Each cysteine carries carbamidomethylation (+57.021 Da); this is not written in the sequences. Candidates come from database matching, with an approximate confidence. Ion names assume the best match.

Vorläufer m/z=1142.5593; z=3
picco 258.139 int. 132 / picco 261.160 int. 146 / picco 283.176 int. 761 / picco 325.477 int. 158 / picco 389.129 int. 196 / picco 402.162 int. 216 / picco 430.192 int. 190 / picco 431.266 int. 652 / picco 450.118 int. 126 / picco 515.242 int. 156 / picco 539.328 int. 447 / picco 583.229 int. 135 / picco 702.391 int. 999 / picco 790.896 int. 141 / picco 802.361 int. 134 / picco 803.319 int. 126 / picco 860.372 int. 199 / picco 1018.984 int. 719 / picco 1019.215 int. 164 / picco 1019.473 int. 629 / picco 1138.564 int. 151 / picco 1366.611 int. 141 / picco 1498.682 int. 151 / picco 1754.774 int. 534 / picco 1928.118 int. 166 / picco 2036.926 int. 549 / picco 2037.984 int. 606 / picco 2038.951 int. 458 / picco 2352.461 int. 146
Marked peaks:
702.39: y6
283.18: int PGK
1018.98: y18^2+
431.27: b3
2036.93: y18
1754.77: y15
539.33: y5
389.13: int PMC
430.19: int K[Acetyl]SGD
1138.56: y10
261.16: b2
Leading candidate: FLK[Acetyl]SGDAAIVDMVPGKPMCVESFSDYPPLGR, probability 60%
Observed mass: 3424.656 Da

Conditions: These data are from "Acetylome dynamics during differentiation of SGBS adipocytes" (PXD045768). The sample was taken from Homo sapiens. Sample conditions: strain: SGBS; material: differentiating adipocytes (cells); treatment: adipogenic differentiation; extract: acetyl-lysine immunoaffinity enriched peptides. The digesting enzyme was trypsin. The instrument in this experiment was Q Exactive HF.